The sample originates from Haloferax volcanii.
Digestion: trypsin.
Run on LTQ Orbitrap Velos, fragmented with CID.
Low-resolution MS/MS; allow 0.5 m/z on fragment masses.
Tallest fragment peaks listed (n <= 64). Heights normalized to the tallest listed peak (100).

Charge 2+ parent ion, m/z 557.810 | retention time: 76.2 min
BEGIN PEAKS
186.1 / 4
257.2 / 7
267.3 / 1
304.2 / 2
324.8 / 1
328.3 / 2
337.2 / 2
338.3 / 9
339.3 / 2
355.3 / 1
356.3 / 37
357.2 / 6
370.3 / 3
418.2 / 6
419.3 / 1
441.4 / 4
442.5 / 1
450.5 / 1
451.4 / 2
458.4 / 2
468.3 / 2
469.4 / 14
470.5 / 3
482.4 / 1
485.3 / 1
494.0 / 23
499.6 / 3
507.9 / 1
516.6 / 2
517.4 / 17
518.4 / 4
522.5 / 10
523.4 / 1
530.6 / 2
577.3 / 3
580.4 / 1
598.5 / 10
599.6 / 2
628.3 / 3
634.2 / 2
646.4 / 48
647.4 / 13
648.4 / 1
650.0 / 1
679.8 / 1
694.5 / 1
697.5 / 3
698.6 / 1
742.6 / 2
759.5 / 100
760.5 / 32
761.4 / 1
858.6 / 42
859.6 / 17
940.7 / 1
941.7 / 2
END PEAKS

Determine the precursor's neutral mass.
In daltons, 1113.605, from (m/z − 1.00728) × 2.

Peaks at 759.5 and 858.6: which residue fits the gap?
Gap of 99.1 observed, consistent with residue mass 99.1 for valine (V).

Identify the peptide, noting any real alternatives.
AGKVLEVNER
Conf.: fairly confident

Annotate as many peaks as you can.
b3 (257.2), a4 (328.3), b4-H2O (338.3), b4 (356.3), b4 isotope (357.2), y3 (418.2), y3 isotope (419.3), a5 (441.4), b5 (469.4), b5 isotope (470.5), y8(2+) (494.0), y4 (517.4), y4 isotope (518.4), y9(2+) (522.5), b6 (598.5), b6 isotope (599.6), y5-H2O (628.3), y5 (646.4), y5 isotope (647.4), b7 (697.5), b7 isotope (698.6), y6 (759.5), y6 isotope (760.5), y7 (858.6), y7 isotope (859.6)

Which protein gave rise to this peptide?
Elongation factor 1-alpha (tuf, A0A6C0USX6), residues 412 to 421; the same sequence is also encoded elsewhere (other genes: 1).

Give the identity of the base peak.
It is y6 at m/z 759.5: the last 6 residues (LEVNER), charge 1+.